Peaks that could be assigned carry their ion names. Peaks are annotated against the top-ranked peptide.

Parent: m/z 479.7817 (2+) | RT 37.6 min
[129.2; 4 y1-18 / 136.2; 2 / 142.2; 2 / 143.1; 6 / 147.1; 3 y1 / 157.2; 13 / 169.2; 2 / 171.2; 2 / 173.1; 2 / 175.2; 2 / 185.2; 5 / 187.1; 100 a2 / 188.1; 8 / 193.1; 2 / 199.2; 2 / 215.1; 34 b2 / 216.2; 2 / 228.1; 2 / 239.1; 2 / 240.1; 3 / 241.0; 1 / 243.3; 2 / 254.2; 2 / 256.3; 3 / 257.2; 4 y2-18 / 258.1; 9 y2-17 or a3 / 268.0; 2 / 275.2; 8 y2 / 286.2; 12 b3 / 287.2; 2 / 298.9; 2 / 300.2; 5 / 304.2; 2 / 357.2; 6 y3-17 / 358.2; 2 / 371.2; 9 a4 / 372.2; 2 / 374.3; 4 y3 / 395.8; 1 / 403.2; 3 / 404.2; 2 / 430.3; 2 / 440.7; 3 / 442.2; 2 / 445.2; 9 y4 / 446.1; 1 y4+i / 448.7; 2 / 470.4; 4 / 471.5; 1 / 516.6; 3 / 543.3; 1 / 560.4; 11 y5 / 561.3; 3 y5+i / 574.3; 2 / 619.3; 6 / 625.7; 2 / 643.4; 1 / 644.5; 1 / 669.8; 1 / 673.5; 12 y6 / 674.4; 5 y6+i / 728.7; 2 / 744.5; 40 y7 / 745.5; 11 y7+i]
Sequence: TLAIDAVQK
Chance of being right: 0.99
Modifications: none
Monoisotopic mass: 957.5495 Da
Bond coverage: 7 of 8
Protein: Transketolase (tkt, A0AAX3WE77)
Location: 25-33
Species: Methylorubrum extorquens
Observed mass: 957.549 Da

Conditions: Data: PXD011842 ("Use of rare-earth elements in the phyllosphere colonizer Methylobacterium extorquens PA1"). Taxon: Methylorubrum extorquens PA1. The study examines how rare-earth elements such as La3+ regulate methanol dehydrogenases and other proteins in the phyllosphere bacterium Methylobacterium extorquens PA1. Proteomes of bacteria recovered from Arabidopsis thaliana leaves (in planta) were compared with those of bacteria grown on plates, and La3+-regulated proteins were identified in defined media. Cells lysed in 8 M urea by sonication, reduced with TCEP, alkylated with iodoacetamide, trypsin-digested, C18-desalted; nanoLC on a 50 cm EASY-Spray C18 column, Orbitrap Fusion DDA top-speed with HCD and ion-trap MS2. Recorded for this sample: strain: PA1; material: bacterial cells. Enzymatic digestion was performed using trypsin. The mass spectrometer used was Orbitrap Fusion, with HCD as the fragmentation method. Fragment m/z values are accurate only to about 0.5.